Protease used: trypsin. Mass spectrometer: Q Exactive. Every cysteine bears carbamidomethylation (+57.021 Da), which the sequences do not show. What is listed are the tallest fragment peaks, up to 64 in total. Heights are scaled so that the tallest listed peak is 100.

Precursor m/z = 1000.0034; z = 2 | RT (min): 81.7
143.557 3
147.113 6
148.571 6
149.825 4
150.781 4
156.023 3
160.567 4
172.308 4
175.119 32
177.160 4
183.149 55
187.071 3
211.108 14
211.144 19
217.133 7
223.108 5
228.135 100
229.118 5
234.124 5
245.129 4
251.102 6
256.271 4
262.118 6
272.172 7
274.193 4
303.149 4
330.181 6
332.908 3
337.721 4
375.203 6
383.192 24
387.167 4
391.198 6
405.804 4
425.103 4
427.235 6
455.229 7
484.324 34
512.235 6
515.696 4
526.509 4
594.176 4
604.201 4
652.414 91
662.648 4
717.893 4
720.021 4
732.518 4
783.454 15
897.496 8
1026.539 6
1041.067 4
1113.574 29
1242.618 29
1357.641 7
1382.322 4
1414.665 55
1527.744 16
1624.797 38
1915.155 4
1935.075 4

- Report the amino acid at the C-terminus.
  Arginine, written R.

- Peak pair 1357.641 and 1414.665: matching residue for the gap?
  The residue mass of glycine (G) is 57.021, which matches the gap of 57.024.

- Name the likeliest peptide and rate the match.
  LNFPIGDESENMPAPVIR [almost certain, 99%]

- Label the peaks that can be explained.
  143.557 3 ?
147.113 6 ?
148.571 6 ?
149.825 4 ?
150.781 4 ?
156.023 3 ?
160.567 4 ?
172.308 4 ?
175.119 32 y1
177.160 4 ?
183.149 55 internal PI-CO
187.071 3 ?
211.108 14 b2-NH3
211.144 19 internal PI
217.133 7 internal FP-CO
223.108 5 ?
228.135 100 b2
229.118 5 ?
234.124 5 internal NF-CO
245.129 4 internal FP
251.102 6 ?
256.271 4 ?
262.118 6 internal NF
272.172 7 ?
274.193 4 ?
303.149 4 ?
330.181 6 ?
332.908 3 ?
337.721 4 ?
375.203 6 b3
383.192 24 internal PIGD
387.167 4 ?
391.198 6 ?
405.804 4 ?
425.103 4 ?
427.235 6 ?
455.229 7 b4-NH3
484.324 34 y4
512.235 6 internal PIGDE
515.696 4 ?
526.509 4 ?
594.176 4 ?
604.201 4 ?
652.414 91 y6
662.648 4 ?
717.893 4 ?
720.021 4 ?
732.518 4 ?
783.454 15 y7
897.496 8 y8
1026.539 6 y9
1041.067 4 ?
1113.574 29 y10
1242.618 29 y11
1357.641 7 y12
1382.322 4 ?
1414.665 55 y13
1527.744 16 y14
1624.797 38 y15
1915.155 4 ?
1935.075 4 ?

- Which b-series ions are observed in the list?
  b2 and b3.